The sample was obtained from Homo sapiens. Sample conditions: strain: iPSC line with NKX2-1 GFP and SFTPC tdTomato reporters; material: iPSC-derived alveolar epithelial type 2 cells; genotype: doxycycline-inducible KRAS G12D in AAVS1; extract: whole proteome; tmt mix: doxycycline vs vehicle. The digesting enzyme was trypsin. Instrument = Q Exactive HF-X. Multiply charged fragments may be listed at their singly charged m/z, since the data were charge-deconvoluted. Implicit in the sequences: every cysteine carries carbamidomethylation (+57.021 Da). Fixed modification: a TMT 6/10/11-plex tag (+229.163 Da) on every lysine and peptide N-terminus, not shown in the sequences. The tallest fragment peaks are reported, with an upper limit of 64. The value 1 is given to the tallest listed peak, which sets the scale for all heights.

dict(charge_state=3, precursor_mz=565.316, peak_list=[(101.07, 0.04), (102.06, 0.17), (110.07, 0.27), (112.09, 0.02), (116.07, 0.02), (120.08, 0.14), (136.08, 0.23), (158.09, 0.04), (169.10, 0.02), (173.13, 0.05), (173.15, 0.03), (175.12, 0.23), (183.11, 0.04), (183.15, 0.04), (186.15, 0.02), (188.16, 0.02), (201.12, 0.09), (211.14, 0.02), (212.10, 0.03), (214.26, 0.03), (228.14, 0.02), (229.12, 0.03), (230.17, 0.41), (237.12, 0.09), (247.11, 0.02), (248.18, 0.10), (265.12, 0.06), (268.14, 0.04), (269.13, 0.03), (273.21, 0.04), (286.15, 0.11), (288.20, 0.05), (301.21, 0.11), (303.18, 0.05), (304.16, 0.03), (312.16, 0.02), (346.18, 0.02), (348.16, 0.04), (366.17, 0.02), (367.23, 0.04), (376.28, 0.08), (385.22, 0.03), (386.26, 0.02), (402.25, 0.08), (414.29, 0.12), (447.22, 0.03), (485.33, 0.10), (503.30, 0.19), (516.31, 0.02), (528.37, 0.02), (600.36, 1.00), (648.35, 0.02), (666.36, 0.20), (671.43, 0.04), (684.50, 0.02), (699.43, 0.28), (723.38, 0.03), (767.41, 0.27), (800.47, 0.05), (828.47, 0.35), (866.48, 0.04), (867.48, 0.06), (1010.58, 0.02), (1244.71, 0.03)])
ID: ALADVEVTYTVQR
ID confidence: 0.99
Chemical formula: C72[13C]4H125N18[15N]O24
Monoisotopic mass: 1692.9249 Da
Backbone bonds with an ion: 12 of 12
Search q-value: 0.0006
From protein: Thimet oligopeptidase (THOP1, P52888)
Position in protein: 67-79
Neutral mass: 1692.926 Da
Marked peaks:
b4	600.36
intact tag	230.17
b6	828.47
b5	699.43
y6	767.41
imm(Y)	136.08
y1	175.12
y5	666.36
y4	503.30
imm(E)	102.06
b2	414.29
b1	301.21
y2-NH3	286.15
b3	485.33
internal TY-CO	237.12
internal VT	201.12
y3	402.25
internal TY	265.12
internal VT-CO	173.13
y2	303.18
a6	800.47
internal VT-H2O	183.11
y7	866.48
imm(Q)	101.07
internal TYT-H2O	348.16
a5	671.43
y1-NH3	158.09
a1	273.21
y3-NH3	385.22
internal VE	229.12
internal TYT	366.17
internal VQ	228.14
internal TY-H2O	247.11
imm(R-NH3)	112.09
b8-H2O	1010.58
y5-H2O	648.35